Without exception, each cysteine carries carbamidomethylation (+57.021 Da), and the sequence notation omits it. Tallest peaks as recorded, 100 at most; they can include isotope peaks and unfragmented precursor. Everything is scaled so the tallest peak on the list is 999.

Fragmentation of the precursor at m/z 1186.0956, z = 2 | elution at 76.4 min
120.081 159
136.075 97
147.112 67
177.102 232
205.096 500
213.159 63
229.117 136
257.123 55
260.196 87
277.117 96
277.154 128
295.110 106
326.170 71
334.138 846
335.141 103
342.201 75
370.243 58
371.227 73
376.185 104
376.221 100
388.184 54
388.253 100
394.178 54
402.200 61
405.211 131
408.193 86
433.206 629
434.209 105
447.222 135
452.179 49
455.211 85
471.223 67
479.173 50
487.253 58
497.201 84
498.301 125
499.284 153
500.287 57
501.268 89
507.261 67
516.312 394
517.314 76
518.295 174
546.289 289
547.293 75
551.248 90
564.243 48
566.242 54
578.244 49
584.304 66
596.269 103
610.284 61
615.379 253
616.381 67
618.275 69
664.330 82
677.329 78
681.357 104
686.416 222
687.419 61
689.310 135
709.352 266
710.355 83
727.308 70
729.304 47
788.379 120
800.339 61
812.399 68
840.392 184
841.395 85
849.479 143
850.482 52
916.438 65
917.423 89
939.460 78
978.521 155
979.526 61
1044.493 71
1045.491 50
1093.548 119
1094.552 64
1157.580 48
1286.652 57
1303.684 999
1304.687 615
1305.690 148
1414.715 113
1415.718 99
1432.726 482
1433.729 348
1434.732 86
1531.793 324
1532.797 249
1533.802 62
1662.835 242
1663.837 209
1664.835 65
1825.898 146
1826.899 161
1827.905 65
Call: GFEVLYMVEPIDEYAVQQLK, 0.99
Mods: none
Elemental formula: C110H167N23O33S
Monoisotopic mass: 2370.1817 Da
Mass error: -2.1 ppm
Cleavages seen: 18 of 19
Protein match: Heat shock protein HSP 90-alpha-like (LOC116301725, A0A6P8IJR4)
Protein positions: 509-528
Measured neutral mass: 2370.177 Da
Order taken from the database: P10-I11
Explained peaks: 147.112 y1+, 260.196 y2+, 388.253 y3+, 516.312 y4+, 615.379 y5+, 686.416 y6+, 849.479 y7+, 978.521 y8+, 1093.548 y9+, 1303.684 y11+, 1432.726 y12+, 1531.793 y13+, 1662.835 y14+, 1825.898 y15+, 1157.580 y19++, 205.096 b2+, 334.138 b3+, 433.206 b4+, 546.289 b5+, 709.352 b6+, 840.392 b7+, 939.460 b8+, 370.243 y3-H2O+, 371.227 y3-NH3+, 498.301 y4-H2O+, 499.284 y4-NH3+, 1286.652 y11-NH3+, 1414.715 y12-H2O+, 177.102 a2+, 405.211 a4+, 518.295 a5+, 681.357 a6+, 812.399 a7+, 213.159 internal-VL, 229.117 internal-EV, 257.123 internal-QQ, 277.117 internal-FE, 277.154 internal-LY, 295.110 internal-YM, 326.170 internal-VEP, 342.201 internal-EVL, 376.185 internal-FEV, 376.221 internal-VLY, 394.178 internal-YMV, 408.193 internal-LYM, 455.211 internal-EPID, 479.173 internal-DEYA, 507.261 internal-VLYM, 618.275 internal-PIDEY, 689.310 internal-PIDEYA, 120.081 imm. F, 136.075 imm. Y, 335.141 b3+ M+1, 434.209 b4+ M+1, 500.287 y4-NH3+ M+1, 517.314 y4+ M+1, 547.293 b5+ M+1, 616.381 y5+ M+1, 687.419 y6+ M+1, 710.355 b6+ M+1, 841.395 b7+ M+1, 850.482 y7+ M+1, 979.526 y8+ M+1, 1094.552 y9+ M+1, 1304.687 y11+ M+1, 1305.690 y11+ M+2, 1415.718 y12-H2O+ M+1, 1433.729 y12+ M+1, 1434.732 y12+ M+2, 1532.797 y13+ M+1, 1533.802 y13+ M+2, 1663.837 y14+ M+1, 1664.835 y14+ M+2, 1826.899 y15+ M+1, 1827.905 y15+ M+2

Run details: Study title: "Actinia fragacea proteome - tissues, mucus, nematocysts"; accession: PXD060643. The sample derives from Actinia fragacea. Conditions of this sample: material: nematocysts; extract: SDT buffer protein extract, trypsin digest. Digest: trypsin. Run on Q Exactive HF.